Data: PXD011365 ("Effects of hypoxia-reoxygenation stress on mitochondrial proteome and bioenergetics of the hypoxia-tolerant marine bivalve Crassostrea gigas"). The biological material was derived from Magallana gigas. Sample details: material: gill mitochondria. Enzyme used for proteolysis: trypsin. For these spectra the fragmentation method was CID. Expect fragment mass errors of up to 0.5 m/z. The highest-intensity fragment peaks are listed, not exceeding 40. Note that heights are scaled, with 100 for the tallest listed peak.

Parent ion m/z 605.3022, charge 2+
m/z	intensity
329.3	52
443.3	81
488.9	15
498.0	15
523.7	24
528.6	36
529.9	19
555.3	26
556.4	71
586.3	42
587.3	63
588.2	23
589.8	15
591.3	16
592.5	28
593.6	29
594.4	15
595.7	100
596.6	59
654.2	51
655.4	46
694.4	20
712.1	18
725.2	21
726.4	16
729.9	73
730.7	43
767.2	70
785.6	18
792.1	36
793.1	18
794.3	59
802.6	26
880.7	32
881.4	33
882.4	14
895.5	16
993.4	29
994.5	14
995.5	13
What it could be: {"DYEFVLNPGR": "99%"}
Formula: C55H80N14O17
Calculated monoisotopic mass: 1208.5826 Da
Bond coverage: 5 of 9
Fragment matches: 329.3 y3, 443.3 y4, 555.3 b4, 556.4 y5, 802.6 y7, 881.4 b7, 882.4 b7 M+1